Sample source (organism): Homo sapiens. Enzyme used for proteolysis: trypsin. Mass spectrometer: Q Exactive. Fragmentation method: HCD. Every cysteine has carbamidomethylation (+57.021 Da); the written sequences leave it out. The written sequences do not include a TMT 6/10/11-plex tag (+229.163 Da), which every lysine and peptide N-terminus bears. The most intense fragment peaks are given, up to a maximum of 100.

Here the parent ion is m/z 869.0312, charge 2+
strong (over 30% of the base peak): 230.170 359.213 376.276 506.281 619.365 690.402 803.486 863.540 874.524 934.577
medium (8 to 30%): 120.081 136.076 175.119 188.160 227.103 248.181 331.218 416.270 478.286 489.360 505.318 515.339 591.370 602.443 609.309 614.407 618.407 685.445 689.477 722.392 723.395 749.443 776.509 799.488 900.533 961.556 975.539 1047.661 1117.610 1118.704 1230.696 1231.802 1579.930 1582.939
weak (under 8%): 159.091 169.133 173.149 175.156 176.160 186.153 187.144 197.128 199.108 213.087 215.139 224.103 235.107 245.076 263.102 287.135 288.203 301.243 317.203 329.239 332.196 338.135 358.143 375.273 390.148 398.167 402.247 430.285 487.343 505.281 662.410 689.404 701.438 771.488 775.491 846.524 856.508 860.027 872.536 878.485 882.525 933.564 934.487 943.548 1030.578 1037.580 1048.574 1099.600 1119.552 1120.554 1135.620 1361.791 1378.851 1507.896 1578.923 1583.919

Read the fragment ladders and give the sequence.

The 2+ precursor at m/z 869.0312 corresponds to a neutral mass of 1736.048 Da.

y ions: C-terminus first, starting mass water plus a proton (19.018):
y1 376.276: +357.258 = K(+229.16)
y2 489.360: +113.084 = L/I
y3 602.443: +113.083 = L/I
y4 689.477: +87.034 = S
y5 776.509: +87.032 = S
y6 863.540: +87.031 = S
y7 934.577: +71.037 = A
y8 1047.661: +113.084 = L/I
y9 1118.704: +71.043 = A
y11 1378.851: +260.147 = possibly F + L/I
Delta (MH+ - last y): 358.20 = E with the terminal +229.16

The b ladder begins at 1.007 (a proton) and is read from the N-terminus:
b1 359.213: +358.206 = E with the terminal +229.16
b2 506.281: +147.068 = F
b3 619.365: +113.084 = L/I
b4 690.402: +71.037 = A
b5 803.486: +113.084 = L/I
b6 874.524: +71.038 = A
b7 961.556: +87.032 = S
b9 1135.620: +174.064 = tentatively S + S
b11 1361.791: +226.171 = tentatively L/I + L/I
How far from the last b ion to MH+ minus water? 357.25 = K(+229.16)

The assignment is EFLALASSSLLK, and calculation gives its mass as 1736.049 Da. The masses do not tell L from I, so that choice is not read from the ladders.

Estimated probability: 0.99
Fragment matches:
  120.081 imm F
  230.170 tag ion
  331.218 a1
  332.196 internal FLA
  359.213 b1
  376.276 y1
  478.286 a2
  489.360 y2
  506.281 b2
  591.370 a3
  602.443 y3
  619.365 b3
  662.410 a4
  689.477 y4
  690.402 b4
  775.491 a5
  776.509 y5
  803.486 b5
  846.524 a6
  856.508 b6-H2O
  860.027 prec-H2O(2+)
  863.540 y6
  874.524 b6
  933.564 a7
  934.577 y7
  943.548 b7-H2O
  961.556 b7
  1030.578 b8-H2O
  1047.661 y8
  1117.610 b9-H2O
  1118.704 y9
  1135.620 b9
  1230.696 b10-H2O
  1361.791 b11
  1378.851 y11